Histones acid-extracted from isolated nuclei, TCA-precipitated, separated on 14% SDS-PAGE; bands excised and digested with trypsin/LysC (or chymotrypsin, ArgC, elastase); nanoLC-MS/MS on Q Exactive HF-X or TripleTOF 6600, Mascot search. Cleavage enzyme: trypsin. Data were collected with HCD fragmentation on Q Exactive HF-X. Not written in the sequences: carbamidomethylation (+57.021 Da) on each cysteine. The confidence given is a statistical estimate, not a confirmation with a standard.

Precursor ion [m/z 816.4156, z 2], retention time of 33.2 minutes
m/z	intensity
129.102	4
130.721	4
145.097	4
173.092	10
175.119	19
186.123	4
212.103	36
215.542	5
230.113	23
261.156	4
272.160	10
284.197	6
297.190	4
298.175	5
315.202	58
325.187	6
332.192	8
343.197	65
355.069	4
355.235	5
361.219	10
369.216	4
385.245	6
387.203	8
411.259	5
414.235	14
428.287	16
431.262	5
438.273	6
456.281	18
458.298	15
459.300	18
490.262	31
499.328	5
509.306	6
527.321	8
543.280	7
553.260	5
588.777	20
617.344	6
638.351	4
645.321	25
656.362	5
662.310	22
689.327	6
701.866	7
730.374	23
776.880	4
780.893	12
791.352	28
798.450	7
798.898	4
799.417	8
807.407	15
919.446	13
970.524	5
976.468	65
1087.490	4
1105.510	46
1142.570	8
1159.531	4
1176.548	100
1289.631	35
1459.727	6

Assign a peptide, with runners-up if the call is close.
ATGLIAEGKEGDESVR 0.99

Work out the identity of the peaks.
145.10 is a(2) | 173.09 is b(2) | 175.12 is y(1) | 186.12 is GK internal | 212.10 is b(3)-H2O | 230.11 is b(3) | 272.16 is TGL internal | 284.20 is GLI internal | 315.20 is a(4) | 325.19 is b(4)-H2O | 343.20 is b(4) | 355.24 is GLIA internal | 361.22 is y(3) | 385.25 is TGLI internal | 428.29 is a(5) | 438.27 is b(5)-H2O | 456.28 is b(5) | 490.26 is y(4) | 509.31 is b(6)-H2O | 527.32 is b(6) | 553.26 is y(10)++ | 588.78 is y(11)++ | 638.35 is b(7)-H2O | 645.32 is y(12)++ | 656.36 is b(7) | 662.31 is y(6) | 701.87 is y(13)++ | 730.37 is y(14)++ | 780.89 is y(15)++ | 791.35 is y(7) | 807.41 is parent-H2O++ | 919.45 is y(8) | 970.52 is b(10) | 976.47 is y(9) | 1105.51 is y(10) | 1142.57 is b(12) | 1159.53 is y(11)-NH3 | 1176.55 is y(11) | 1289.63 is y(12) | 1459.73 is y(14)